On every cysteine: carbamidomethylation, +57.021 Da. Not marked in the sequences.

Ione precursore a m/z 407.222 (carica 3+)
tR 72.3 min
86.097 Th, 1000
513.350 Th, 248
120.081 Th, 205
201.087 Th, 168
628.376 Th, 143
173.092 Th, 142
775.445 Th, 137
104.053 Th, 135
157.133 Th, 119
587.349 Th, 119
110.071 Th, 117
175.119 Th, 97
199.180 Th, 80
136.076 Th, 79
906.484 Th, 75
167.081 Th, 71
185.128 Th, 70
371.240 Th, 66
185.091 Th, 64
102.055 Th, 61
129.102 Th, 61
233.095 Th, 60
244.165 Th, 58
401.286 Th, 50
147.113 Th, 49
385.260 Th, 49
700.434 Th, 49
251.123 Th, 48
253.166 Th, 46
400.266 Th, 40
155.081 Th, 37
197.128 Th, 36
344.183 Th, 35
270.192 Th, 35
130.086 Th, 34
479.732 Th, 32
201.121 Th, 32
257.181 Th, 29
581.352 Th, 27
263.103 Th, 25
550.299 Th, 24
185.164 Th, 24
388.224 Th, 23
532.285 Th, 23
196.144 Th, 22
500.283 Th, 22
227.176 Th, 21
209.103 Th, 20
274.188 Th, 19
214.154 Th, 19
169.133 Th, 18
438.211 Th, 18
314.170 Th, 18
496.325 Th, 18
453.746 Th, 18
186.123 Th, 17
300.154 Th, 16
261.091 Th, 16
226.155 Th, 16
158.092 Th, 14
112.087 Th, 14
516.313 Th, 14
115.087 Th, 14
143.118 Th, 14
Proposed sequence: IAEMFDLRPK
Estimated probability: 99%
PTMs: none
Molecular formula: C55H90N14O15S
Explained intensity: 68%
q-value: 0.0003
Explained peaks: L/I immonium 86.097 | E immonium 102.055 | M immonium 104.053 | R-NH3 immonium 112.087 | F immonium 120.081 | y1-H2O 129.102 | y1-NH3 130.086 | y1 147.113 | a2 157.133 | int. AE-CO 173.092 | b2 185.128 | int. AE 201.087 | y2-H2O 226.155 | int. EM-CO 233.095 | y2 244.165 | y4²⁺ 257.181 | int. EM 261.091 | int. FD 263.103 | int. LR 270.192 | b3 314.170 | y6²⁺ 388.224 | y3 400.266 | y7²⁺ 453.746 | y4-NH3 496.325 | y4 513.350 | int. FDLR 532.285 | y5 628.376 | y6 775.445 | y7 906.484

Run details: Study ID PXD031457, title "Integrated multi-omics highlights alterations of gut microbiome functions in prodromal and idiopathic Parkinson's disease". Sample conditions: organism: human gut metagenome; material: feces. Protein cleavage by trypsin. Measurements were performed with Q Exactive HF as the instrument.